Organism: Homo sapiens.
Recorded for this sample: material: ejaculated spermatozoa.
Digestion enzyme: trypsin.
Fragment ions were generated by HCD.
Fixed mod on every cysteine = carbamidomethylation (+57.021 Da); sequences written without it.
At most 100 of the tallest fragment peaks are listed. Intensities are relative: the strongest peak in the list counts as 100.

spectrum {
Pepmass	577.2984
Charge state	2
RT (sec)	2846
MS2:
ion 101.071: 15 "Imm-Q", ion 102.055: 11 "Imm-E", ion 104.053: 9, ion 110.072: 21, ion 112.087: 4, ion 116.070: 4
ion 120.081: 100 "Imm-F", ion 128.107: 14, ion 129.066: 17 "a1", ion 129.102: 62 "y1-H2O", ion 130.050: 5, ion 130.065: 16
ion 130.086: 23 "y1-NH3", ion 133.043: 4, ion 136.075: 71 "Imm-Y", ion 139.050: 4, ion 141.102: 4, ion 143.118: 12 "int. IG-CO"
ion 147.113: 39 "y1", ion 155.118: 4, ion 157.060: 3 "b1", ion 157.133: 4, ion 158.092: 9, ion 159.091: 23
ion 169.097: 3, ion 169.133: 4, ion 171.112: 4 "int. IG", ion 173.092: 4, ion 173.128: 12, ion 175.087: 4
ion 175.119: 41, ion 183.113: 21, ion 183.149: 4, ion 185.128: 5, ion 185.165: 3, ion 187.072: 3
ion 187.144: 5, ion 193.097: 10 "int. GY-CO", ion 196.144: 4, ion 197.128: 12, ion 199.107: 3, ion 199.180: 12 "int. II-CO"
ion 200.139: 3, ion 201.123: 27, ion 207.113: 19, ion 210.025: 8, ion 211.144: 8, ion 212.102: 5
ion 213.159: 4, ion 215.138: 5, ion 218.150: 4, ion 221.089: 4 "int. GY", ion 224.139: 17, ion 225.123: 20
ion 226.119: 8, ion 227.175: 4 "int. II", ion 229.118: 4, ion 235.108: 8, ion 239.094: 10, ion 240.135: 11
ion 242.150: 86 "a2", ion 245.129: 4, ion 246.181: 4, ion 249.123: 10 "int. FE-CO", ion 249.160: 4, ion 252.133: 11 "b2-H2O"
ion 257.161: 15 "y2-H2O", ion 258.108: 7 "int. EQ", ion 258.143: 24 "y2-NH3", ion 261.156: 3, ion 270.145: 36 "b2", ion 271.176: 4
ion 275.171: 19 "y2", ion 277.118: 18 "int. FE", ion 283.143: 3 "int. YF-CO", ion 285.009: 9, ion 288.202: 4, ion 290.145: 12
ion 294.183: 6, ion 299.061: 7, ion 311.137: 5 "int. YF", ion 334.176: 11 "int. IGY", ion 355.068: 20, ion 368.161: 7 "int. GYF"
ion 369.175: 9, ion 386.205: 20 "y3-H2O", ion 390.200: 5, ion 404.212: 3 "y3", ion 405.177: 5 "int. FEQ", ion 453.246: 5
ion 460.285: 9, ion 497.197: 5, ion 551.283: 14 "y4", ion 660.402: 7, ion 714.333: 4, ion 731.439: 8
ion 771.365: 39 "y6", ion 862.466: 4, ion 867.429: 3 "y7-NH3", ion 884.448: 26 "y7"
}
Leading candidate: (ac)-NIIGYFEQK (prob. 99%)
Molecular formula: C54H80N12O16 | Mass error: +0.6 ppm | Explained intensity: 58% | Source protein: Endoplasmic reticulum resident protein 44 (ERP44, Q9BS26) | Species: Homo sapiens | Precursor neutral mass: 1152.582 Da